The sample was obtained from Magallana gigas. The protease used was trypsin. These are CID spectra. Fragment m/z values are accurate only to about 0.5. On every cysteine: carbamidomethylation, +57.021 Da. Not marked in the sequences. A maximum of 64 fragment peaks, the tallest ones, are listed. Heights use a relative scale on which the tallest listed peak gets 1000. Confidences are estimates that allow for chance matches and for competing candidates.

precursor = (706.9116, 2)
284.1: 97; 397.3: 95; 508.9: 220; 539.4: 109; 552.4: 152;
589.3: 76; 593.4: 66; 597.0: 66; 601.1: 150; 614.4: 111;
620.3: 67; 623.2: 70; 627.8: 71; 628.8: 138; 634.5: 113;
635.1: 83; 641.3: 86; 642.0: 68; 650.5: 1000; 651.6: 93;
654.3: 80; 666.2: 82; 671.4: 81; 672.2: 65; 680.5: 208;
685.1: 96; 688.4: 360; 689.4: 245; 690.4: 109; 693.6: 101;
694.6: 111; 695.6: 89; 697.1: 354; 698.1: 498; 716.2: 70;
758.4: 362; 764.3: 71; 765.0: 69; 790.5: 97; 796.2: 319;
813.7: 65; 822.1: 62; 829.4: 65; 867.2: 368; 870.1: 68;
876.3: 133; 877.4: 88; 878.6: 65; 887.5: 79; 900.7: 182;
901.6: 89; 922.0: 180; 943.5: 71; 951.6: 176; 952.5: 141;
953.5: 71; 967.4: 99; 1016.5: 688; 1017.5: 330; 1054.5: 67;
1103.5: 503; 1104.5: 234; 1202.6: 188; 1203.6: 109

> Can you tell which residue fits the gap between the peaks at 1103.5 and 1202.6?
gap=99.1; residue=valine (V); residue mass=99.1

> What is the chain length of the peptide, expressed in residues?
The peptide has 13 residues.

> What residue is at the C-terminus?
K, lysine.

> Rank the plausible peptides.
IPVSPEGLNFIVK 99%

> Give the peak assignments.
y5 (620.3), y7 +GL (790.5), y9 +PE (1016.5), y9++ (508.9), y10 +S (1103.5), y10++ (552.4), y11 +V (1202.6), y12++ +P (650.5), b4 (397.3), b6 +PE (623.2), b10 (1054.5), y6-NH3 (716.2), prec-H2O++ (698.1), y9 M+1 (1017.5), y10 M+1 (1104.5), y11 M+1 (1203.6)

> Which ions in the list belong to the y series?
y5, y7, y9, y10, y11 and y12.